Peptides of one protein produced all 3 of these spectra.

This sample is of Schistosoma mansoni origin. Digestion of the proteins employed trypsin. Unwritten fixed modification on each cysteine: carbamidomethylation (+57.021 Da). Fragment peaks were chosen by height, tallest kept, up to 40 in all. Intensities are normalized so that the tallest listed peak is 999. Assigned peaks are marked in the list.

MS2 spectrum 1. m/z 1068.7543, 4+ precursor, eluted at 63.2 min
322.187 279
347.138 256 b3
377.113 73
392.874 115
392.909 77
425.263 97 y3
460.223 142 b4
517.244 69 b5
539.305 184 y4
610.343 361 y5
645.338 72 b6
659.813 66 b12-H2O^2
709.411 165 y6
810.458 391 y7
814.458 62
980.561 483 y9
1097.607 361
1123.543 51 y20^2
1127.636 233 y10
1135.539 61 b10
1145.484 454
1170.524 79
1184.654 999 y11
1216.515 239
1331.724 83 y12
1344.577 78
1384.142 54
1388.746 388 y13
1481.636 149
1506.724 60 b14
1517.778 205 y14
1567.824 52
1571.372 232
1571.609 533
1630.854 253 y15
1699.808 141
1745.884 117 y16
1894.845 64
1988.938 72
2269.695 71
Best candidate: SMQLGKPYETNSAVTAM[Oxidation]SNQENEDLEGFGFGLTVANHIR
Conf.: almost certain
Also possible: none close

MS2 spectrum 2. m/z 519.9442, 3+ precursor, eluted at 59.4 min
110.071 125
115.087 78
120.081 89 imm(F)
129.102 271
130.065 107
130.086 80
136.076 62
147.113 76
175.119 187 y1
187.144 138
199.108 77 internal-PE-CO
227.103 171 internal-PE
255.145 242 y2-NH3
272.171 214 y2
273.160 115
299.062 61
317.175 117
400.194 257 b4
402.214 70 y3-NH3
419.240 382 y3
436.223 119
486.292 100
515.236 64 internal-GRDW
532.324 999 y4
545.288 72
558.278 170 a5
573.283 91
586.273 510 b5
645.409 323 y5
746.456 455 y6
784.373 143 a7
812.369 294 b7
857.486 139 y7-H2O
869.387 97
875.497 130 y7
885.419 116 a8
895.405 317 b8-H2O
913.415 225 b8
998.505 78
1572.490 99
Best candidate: AGRDWPETILFPR
Conf.: almost certain
Also possible: none close

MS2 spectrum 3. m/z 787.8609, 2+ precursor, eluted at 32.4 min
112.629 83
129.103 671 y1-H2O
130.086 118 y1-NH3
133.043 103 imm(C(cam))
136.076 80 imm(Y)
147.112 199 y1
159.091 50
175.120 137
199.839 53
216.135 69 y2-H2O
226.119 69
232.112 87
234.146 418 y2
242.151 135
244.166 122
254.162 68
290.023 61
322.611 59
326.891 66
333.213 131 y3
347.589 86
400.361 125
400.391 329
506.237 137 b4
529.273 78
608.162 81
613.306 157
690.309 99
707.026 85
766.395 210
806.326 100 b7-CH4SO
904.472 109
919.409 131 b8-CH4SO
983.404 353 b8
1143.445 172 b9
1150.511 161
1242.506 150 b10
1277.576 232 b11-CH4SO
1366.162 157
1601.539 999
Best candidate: RAYDM[Oxidation]CGICVVSK
Conf.: almost certain
Also possible: none close

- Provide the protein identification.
  Innexin (inx, G4V7R3).

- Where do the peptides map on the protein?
  RAYDMCGICVVSK (190-202), SMQLGKPYETNSAVTAMSNQENEDLEGFGFGLTVANHIR (246-284), AGRDWPETILFPR (285-297).

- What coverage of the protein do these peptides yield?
  Coverage: 65 of 458 residues, 14%.